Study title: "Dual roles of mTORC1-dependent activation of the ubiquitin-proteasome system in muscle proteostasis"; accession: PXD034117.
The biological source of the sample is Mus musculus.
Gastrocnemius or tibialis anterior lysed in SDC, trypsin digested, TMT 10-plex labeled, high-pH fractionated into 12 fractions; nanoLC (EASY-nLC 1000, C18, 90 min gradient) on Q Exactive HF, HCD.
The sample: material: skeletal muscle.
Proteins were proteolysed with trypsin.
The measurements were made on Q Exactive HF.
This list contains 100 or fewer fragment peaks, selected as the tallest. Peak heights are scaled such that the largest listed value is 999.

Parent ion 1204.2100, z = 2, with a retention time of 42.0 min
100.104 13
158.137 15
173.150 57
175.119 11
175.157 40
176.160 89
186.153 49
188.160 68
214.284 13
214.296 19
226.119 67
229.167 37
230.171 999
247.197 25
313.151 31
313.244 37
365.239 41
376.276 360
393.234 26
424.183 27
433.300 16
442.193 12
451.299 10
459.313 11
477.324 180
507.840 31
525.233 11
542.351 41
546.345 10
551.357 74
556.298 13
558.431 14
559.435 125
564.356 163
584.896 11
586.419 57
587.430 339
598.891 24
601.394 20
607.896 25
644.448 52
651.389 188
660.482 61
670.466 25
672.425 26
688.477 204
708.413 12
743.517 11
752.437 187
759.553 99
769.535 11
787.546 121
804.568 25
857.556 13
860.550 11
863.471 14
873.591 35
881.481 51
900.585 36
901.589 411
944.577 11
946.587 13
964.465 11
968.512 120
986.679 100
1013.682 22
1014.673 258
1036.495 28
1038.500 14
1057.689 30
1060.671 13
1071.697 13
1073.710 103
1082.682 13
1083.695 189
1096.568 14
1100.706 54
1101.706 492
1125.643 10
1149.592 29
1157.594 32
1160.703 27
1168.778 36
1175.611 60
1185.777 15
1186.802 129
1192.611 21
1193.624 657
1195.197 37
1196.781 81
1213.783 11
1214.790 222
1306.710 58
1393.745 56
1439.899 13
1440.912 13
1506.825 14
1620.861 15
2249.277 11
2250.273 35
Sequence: [TMT6plex]-K[TMT6plex]TVNLSIPQSETSSTK[TMT6plex] 99%
Modifications: a TMT 6/10/11-plex tag on the N-terminus, a TMT 6/10/11-plex tag on K1 and a TMT 6/10/11-plex tag on K16; Molecular formula: C96[13C]12H186N23[15N]3O34; Precursor mass error: +4.8 ppm; Matched intensity: 80%; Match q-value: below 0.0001; Taxon: Mus musculus; Order not shown by the fragments: none
Matched peaks: int PQ 226.119, whole tag 230.171, int PQS 313.151, y(1)+ 376.276, int PQSE 442.193, y(2)-H2O+ 459.313, y(2)+ 477.324, y(3)-H2O+ 546.345, a(1)+ 559.435, y(3)+ 564.356, b(1)+ 587.430, y(4)+ 651.389, a(2)+ 660.482, b(2)-H2O+ 670.466, b(2)+ 688.477, y(5)+ 752.437, a(3)+ 759.553, b(3)-H2O+ 769.535, b(3)+ 787.546, y(6)-H2O+ 863.471, a(4)+ 873.591, y(6)+ 881.481, b(4)+ 901.589, y(7)+ 968.512, a(5)+ 986.679, b(5)+ 1014.673, a(6)+ 1073.710, b(6)-H2O+ 1083.695, y(8)+ 1096.568, b(6)+ 1101.706, y(9)-H2O+ 1175.611, a(7)+ 1186.802, y(9)+ 1193.624, precursor-H2O++ 1195.197, b(7)-H2O+ 1196.781, b(7)+ 1214.790, y(10)+ 1306.710, y(11)+ 1393.745, b(9)+ 1439.899, b(9)+ M+1 1440.912, y(12)+ 1506.825, y(13)+ 1620.861